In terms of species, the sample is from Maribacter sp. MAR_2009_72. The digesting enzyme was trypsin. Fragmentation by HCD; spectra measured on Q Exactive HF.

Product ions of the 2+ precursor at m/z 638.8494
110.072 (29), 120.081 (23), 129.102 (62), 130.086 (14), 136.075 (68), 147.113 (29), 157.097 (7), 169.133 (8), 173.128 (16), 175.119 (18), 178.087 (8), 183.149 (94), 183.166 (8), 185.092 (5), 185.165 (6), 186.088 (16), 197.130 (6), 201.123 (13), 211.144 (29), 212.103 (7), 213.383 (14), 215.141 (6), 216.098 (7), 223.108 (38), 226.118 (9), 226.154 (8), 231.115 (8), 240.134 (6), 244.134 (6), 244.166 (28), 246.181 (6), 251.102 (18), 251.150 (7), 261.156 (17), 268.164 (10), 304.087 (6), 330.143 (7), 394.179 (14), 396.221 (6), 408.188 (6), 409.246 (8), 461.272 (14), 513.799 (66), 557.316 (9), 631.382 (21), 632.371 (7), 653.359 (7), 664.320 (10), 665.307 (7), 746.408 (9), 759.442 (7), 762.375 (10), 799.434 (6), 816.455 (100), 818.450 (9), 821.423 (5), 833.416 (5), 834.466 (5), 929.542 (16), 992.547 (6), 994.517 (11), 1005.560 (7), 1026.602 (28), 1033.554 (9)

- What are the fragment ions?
  y1+ = 147.113; y2+ = 261.156; y4+ = 461.272; y6+ = 631.382; y7+ = 759.442; y8+ = 816.455; y9+ = 929.542; y10+ = 1026.602; y10++ = 513.799; y11++ = 557.316; b2+ = 251.102; y1-H2O+ = 129.102; y1-NH3+ = 130.086; y2-NH3+ = 244.134; y8-NH3+ = 799.434; b3-H2O+ = 330.143; a2+ = 223.108; int(SP-CO) = 157.097; int(LS-CO) = 173.128; int(PI-CO) = 183.149; int(SP) = 185.092; int(GQ) = 186.088; int(LS) = 201.123; int(PI) = 211.144; int(PIG) = 268.164; int(PIGQ) = 396.221; imm Y = 136.075

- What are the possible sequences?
  YSPIGQGLSINK
Confidence in the match: 0.99

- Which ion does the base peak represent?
  The peak at m/z 816.455 comes from y8+, that is, the last 8 residues (GQGLSINK), charge 1+.

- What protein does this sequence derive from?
  Peptidase M1 membrane alanine aminopeptidase domain-containing protein (SAMN05192540_2773, A0A1H4R660, Maribacter dokdonensis), residues 267 to 278 (shared; other genes: 1).

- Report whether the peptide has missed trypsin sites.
  The peptide contains none.

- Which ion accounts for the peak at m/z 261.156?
  It is y2+ at m/z 261.156: the last 2 residues (NK), charge 1+.